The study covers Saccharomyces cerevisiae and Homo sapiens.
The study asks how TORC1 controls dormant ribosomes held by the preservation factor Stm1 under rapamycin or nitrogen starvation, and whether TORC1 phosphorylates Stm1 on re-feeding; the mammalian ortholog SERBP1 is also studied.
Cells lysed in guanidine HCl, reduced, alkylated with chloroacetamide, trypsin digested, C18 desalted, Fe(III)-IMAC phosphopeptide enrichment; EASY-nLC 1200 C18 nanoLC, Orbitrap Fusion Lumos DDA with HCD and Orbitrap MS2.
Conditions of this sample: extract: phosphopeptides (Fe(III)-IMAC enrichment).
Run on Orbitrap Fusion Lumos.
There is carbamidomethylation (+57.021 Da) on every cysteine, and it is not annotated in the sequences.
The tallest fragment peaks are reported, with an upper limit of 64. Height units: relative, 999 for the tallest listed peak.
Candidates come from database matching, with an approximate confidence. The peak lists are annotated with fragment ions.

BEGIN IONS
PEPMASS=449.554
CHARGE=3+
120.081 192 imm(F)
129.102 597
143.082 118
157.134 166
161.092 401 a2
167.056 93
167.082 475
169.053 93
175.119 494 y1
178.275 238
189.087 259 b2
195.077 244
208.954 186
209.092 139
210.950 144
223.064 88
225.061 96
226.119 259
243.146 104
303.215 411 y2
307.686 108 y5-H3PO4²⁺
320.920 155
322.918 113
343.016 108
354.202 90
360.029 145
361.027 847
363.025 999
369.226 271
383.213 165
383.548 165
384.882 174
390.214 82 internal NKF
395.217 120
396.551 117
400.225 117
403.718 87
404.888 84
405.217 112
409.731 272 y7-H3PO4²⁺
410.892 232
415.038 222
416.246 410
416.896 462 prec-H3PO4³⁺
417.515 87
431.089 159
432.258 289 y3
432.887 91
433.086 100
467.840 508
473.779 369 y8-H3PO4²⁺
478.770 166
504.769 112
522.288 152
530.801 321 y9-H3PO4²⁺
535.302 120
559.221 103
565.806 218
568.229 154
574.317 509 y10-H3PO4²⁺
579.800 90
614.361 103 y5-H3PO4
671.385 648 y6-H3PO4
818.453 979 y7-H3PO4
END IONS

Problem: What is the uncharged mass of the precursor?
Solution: 1345.640 Da. Working: subtract the proton mass 1.00728 from the m/z, then multiply by 3.

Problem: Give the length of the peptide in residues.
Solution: 11 residues in total.

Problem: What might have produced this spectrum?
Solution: TSNKFGS(+79.97)LEKR [very high]

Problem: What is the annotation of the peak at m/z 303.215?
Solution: m/z 303.215: y2, the last 2 residues (KR), charge 1+.